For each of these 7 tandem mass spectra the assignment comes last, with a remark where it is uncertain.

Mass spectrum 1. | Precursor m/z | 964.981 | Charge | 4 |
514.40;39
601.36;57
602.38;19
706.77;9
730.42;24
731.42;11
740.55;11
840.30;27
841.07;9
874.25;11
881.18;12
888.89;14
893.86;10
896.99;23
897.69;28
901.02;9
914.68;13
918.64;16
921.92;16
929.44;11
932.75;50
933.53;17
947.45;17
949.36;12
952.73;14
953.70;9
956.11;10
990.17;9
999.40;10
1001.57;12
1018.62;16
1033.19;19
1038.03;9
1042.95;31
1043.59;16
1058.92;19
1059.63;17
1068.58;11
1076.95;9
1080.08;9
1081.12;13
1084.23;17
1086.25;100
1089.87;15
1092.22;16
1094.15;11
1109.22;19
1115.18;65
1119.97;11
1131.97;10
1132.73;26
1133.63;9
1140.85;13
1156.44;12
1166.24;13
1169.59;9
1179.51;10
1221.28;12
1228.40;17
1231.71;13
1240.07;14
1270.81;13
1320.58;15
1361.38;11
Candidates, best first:
#1 LLVAHEATHTMGFAAEIAATVQSEC(cam)FLNLESPIER isolated at M+1 - possible
#2 LLVAHEATHTMGFAAEIAATVQSEC(cam)FLN(deam)LESPIER - unlikely
#3 LLVAHEATHTMGFAAEIAATVQ(deam)SEC(cam)FLNLESPIER - unlikely
Peak annotations, taking the likeliest candidate: 514.40 (y4); 601.36 (y5); 730.42 (y6); 740.55 (b14++); 896.99 (b17++); 932.75 (b18++); 1018.62 (b20++); 1240.07 (b24++); 1042.95 (b29+++); 1086.25 (b30+++); 1115.18 (b31+++); 602.38 (y5 isotope); 731.42 (y6 isotope)

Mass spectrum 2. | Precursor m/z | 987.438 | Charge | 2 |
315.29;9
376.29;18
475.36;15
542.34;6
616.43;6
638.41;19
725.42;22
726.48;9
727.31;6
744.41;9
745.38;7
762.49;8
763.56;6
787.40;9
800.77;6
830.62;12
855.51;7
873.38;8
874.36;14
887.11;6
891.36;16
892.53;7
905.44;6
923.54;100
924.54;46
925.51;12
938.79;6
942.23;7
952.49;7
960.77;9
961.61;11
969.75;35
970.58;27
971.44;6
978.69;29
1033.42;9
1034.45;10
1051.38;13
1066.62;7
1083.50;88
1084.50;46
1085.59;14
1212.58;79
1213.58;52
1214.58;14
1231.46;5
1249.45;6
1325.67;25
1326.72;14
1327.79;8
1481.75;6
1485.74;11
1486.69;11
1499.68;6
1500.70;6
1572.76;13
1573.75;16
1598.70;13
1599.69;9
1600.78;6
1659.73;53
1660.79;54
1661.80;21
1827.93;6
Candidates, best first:
#1 WQSSC(cam)IEC(pam)PSSYVTQK - likely
Peak annotations: 376.29 (y3); 475.36 (y4); 638.41 (y5); 725.42 (y6); 1083.50 (y9); 542.34 (y9++); 1212.58 (y10); 1325.67 (y11); 1485.74 (y12); 1572.76 (y13); 1659.73 (y14); 830.62 (y14++); 315.29 (b2); 762.49 (b6); 891.36 (b7); 1249.45 (b10); 1499.68 (b12); 1598.70 (b13); 1827.93 (b15); 1066.62 (y9-NH3); 744.41 (b6-H2O); 873.38 (b7-H2O); 874.36 (b7-NH3); 1231.46 (b10-H2O); 1481.75 (b12-H2O); 978.69 (precursor-H2O++); 726.48 (y6 isotope); 1084.50 (y9 isotope); 1213.58 (y10 isotope); 1326.72 (y11 isotope); 1486.69 (y12 isotope); 1500.70 (b12 isotope); 1573.75 (y13 isotope); 1599.69 (b13 isotope); 1660.79 (y14 isotope)

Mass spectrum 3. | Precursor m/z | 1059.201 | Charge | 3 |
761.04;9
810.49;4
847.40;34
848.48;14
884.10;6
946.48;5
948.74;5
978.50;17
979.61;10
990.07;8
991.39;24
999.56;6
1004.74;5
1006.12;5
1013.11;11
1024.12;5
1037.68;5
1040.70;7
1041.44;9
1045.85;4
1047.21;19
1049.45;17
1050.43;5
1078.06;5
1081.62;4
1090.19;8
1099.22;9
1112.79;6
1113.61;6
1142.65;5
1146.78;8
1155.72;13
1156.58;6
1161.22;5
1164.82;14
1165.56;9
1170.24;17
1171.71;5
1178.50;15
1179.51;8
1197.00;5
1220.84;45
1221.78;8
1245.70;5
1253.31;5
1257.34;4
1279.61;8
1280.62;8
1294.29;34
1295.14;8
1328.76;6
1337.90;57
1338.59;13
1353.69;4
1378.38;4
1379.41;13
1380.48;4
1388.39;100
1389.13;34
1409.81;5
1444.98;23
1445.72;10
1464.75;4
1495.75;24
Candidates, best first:
#1 GQTITSFTN(deam)AEEEFVKLTEAMPFLLETK - unlikely
#2 GQ(deam)TITSFTNAEEEFVKLTEAMPFLLETK - unlikely
#3 GQTITSFTNAEEEFVKLTEAMPFLLETK isolated at M+1 - unlikely
Peak annotations, taking the likeliest candidate: 847.40 (y7); 978.50 (y8); 1049.45 (y9); 1178.50 (y10); 1279.61 (y11); 761.04 (y13++); 810.49 (y14++); 1013.11 (y17++); 1220.84 (y21++); 1294.29 (y22++); 1337.90 (y23++); 1388.39 (y24++); 1444.98 (y25++); 1495.75 (y26++); 999.56 (b18++); 1164.82 (b21++); 1464.75 (b26++); 848.48 (y7 isotope); 979.61 (y8 isotope); 1050.43 (y9 isotope); 1179.51 (y10 isotope)

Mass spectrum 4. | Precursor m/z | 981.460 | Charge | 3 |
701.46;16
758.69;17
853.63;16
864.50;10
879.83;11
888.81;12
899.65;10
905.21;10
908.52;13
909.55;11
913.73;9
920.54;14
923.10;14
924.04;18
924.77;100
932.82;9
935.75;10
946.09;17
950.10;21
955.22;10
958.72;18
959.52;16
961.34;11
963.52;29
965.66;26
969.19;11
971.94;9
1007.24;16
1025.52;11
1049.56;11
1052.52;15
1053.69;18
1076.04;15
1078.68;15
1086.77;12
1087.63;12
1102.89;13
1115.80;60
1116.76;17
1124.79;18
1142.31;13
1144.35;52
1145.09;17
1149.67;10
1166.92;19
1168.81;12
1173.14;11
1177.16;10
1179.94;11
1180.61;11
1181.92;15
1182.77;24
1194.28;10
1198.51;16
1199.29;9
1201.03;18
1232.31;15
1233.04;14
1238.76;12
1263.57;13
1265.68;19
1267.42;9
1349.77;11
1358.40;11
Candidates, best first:
#1 EIFSQYASVVEDGEQYMTYGDLIQR isolated at M+1 - probable
Modified residues: none; Bonds covered: 7 of 24
Peak annotations: 701.46 (y6); 864.50 (y7); 965.66 (y8); 1087.63 (y19++); 1025.52 (b9); 1124.79 (b10); 1149.67 (b20++); 908.52 (b8-H2O)

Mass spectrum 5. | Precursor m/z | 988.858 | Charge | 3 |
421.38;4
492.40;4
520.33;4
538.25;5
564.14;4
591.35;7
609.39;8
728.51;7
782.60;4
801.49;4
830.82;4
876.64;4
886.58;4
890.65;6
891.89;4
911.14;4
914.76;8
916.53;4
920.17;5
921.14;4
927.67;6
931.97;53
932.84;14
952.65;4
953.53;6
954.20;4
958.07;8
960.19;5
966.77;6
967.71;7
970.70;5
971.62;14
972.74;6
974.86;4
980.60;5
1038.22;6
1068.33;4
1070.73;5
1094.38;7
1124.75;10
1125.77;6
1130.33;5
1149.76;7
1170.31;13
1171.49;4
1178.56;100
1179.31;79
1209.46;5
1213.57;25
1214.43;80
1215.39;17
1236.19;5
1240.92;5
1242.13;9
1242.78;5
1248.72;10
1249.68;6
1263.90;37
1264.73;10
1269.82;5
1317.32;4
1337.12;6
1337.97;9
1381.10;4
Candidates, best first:
#1 GFSFVAPALLGEDNHVAN(deam)PILDNQIALK - possible
#2 GFSFVAPALLGEDN(deam)HVANPILDNQIALK - unlikely
The peaks do not settle the modification site.
Peak annotations, taking the likeliest candidate: 801.49 (y7); 914.76 (y8); 1124.75 (y10); 1038.22 (y19++); 1130.33 (y21++); 1178.56 (y22++); 1214.43 (y23++); 1263.90 (y24++); 1381.10 (y26++); 538.25 (b5); 609.39 (b6); 890.65 (b9); 520.33 (b5-H2O); 591.35 (b6-H2O); 1125.77 (y10 isotope)

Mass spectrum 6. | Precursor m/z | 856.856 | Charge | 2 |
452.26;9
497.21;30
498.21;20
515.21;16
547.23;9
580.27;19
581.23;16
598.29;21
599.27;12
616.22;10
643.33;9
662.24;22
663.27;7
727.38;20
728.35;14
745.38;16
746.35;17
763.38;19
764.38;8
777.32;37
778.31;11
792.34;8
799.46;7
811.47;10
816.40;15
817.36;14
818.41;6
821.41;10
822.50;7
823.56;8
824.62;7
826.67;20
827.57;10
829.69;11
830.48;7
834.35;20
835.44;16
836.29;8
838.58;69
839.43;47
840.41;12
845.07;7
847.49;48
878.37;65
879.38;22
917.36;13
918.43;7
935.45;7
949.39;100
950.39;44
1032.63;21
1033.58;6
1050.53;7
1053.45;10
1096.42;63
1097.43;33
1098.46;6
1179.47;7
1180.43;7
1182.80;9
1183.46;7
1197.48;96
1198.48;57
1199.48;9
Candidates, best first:
#1 EGDNVTFATDDENER isolated at M+1 - confident
Modified residues: none; Bonds covered: 7 of 14
Peak annotations: 547.23 (y4); 662.24 (y5); 777.32 (y6); 878.37 (y7); 949.39 (y8); 1096.42 (y9); 1197.48 (y10); 515.21 (b5); 616.22 (b6); 834.35 (b8); 935.45 (b9); 1050.53 (b10); 1179.47 (y10-H2O); 1180.43 (y10-NH3); 497.21 (b5-H2O); 598.29 (b6-H2O); 745.38 (b7-H2O); 746.35 (b7-NH3); 816.40 (b8-H2O); 917.36 (b9-H2O); 763.38 (b7 or y13++); 847.49 (precursor-H2O++); 663.27 (y5 isotope); 778.31 (y6 isotope); 879.38 (y7 isotope); 950.39 (y8 isotope); 1097.43 (y9 isotope); 1198.48 (y10 isotope)

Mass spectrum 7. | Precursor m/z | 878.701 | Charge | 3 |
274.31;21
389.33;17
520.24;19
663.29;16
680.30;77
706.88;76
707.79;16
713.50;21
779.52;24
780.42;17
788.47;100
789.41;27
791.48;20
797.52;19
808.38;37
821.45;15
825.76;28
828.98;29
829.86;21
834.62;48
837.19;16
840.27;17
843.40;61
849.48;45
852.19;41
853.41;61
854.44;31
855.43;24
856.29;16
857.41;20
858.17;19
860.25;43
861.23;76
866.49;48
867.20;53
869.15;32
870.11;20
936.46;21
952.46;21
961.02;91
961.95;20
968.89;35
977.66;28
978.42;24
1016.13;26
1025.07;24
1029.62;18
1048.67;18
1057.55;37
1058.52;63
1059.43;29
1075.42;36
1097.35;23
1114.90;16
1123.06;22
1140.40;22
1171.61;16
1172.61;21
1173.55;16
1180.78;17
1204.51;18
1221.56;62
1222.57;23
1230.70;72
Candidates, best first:
#1 LLQETQC(cam)GQYSDNC(cam)QQC(cam)MN(deam)VR isolated at M+1 - possible
Peak annotations: 274.31 (y2); 389.33 (y3); 520.24 (y4); 680.30 (y5); 808.38 (y6); 936.46 (y7); 706.88 (y11++); 788.47 (y12++); 852.19 (y13++); 961.02 (y15++); 1025.07 (y16++); 1075.42 (y17++); 1140.40 (y18++); 713.50 (b6); 1058.52 (b9); 1221.56 (b10); 849.48 (b14++); 977.66 (b16++); 1057.55 (b17++); 1123.06 (b18++); 1180.78 (b19++); 1048.67 (b17-H2O++); 1171.61 (b19-H2O++); 663.29 (y10++ or y5-NH3); 1059.43 (b9 isotope); 1222.57 (b10 isotope)

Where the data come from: The specimen is from Magallana gigas. The digesting enzyme was trypsin. Fragment m/z values are accurate only to about 0.5.